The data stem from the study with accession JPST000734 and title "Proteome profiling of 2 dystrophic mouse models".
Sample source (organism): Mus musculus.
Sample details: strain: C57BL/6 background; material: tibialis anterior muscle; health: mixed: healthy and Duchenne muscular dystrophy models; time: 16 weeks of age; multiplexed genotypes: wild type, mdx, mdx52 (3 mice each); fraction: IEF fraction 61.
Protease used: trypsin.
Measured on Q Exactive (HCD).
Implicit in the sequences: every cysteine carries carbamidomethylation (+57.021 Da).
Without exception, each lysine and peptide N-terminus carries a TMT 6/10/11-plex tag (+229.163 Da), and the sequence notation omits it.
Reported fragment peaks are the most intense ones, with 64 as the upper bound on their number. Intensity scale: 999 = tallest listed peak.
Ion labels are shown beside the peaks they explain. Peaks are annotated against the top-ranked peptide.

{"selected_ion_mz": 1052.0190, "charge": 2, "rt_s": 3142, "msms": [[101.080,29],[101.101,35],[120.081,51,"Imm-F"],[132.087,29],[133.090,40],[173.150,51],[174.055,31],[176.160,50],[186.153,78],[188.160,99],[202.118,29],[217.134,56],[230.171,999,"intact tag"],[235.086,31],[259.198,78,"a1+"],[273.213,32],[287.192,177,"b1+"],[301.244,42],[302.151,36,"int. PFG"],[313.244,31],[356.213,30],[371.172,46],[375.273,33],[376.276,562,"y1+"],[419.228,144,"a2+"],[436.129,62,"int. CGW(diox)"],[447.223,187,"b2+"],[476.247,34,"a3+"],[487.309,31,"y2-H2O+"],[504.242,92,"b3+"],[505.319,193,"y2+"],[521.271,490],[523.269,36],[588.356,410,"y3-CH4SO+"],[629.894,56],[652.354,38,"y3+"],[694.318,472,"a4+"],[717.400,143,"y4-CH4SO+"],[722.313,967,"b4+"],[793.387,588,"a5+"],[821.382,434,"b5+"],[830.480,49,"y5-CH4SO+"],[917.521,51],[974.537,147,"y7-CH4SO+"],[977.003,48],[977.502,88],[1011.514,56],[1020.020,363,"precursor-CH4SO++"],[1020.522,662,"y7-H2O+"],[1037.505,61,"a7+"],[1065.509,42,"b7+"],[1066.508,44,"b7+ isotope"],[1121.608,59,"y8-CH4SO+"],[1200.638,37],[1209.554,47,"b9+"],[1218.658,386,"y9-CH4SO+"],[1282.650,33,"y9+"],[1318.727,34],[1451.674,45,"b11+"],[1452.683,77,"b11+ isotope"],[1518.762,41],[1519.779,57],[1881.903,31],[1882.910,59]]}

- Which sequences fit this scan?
    GCGW(diox)VPFGSLEM(ox)EK (confidence 90%)

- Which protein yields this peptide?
  Nebulin (Neb, A0A571BF58), residues 953 to 966.

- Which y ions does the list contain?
  y1, y2, y3 and y9.